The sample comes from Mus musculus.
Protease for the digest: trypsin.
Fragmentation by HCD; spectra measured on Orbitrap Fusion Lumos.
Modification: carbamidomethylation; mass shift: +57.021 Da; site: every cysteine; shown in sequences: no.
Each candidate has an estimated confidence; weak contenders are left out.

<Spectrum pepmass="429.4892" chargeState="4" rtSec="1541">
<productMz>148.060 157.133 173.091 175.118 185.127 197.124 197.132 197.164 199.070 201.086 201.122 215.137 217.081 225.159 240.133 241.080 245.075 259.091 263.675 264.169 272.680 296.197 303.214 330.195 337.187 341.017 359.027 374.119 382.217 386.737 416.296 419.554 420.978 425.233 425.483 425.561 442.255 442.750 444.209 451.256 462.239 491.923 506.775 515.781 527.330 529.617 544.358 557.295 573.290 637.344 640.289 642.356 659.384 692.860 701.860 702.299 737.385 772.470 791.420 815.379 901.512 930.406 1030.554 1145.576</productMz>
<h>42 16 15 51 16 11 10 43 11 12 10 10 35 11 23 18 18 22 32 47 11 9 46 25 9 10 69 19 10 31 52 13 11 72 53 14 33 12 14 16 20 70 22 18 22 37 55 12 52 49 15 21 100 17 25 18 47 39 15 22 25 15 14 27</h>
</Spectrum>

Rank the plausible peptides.
KIAEKDEEIDQLKR
Conf.: 99%
Close rivals: none found

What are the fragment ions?
157.133 [internal-IA-CO] | 173.091 [internal-AE-CO] | 175.118 [y1] | 185.127 [internal-IA] | 201.086 [internal-AE] | 217.081 [internal-DE-CO] | 225.159 [b2-NH3] | 241.080 [internal-EE-H2O] | 245.075 [internal-DE] | 259.091 [internal-EE] | 264.169 [y4-NH3++] | 272.680 [y4++] | 296.197 [b3-NH3] | 303.214 [y2] | 330.195 [y5++] | 374.119 [internal-DEE] | 386.737 [y6++] | 416.296 [y3] | 425.233 [y10+++] | 442.255 [y7-H2O++] | 442.750 [y7-NH3++] | 444.209 [internal-AEKD] | 451.256 [y7++] | 491.923 [y12+++] | 506.775 [y8-H2O++] | 515.781 [y8++] | 527.330 [y4-NH3] | 529.617 [y13+++] | 544.358 [y4] | 573.290 [y9++] | 637.344 [y10++] | 642.356 [y5-NH3] | 659.384 [y5] | 692.860 [y11-H2O++] | 701.860 [y11++] | 737.385 [y12++] | 772.470 [y6] | 901.512 [y7] | 1030.554 [y8] | 1145.576 [y9]

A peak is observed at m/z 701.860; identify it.
m/z 701.860 corresponds to y11++, i.e. the last 11 residues (EKDEEIDQLKR), charge 2+.